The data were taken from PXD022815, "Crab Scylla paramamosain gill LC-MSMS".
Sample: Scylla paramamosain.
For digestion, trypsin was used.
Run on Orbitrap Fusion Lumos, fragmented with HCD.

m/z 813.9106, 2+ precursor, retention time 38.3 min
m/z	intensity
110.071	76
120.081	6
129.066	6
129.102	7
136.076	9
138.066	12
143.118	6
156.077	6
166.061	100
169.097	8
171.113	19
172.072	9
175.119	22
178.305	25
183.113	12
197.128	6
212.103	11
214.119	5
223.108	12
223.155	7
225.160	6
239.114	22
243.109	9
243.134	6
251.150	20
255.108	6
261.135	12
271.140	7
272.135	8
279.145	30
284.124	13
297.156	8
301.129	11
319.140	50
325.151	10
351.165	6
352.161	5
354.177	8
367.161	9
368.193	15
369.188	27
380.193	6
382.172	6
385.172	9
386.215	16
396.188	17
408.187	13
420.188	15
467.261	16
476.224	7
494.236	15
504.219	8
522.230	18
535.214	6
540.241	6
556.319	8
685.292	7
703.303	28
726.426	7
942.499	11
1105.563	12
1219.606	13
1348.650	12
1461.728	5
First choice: LGAGNVAVIEPADTHY (confidence 0.85)
Modifications: none
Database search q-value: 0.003
From protein: Sulfide:quinone oxidoreductase, mitochondrial (O3P69_016764, A0AAW0T2D9)
Protein positions: 84-99
Peptide ends: one end was not made by the enzyme
Ions assigned: 110.07 H immonium, 319.14 y2, 703.30 y6, 171.11 b2, 522.23 int(PADTH), 396.19 b5-NH3, 420.19 y3, 284.12 int(PAD), 301.13 y2-H2O, 243.11 int(AGN), 385.17 int(PADT), 136.08 Y immonium, 271.14 int(GNV), 685.29 y6-H2O, 143.12 a2, 535.21 y4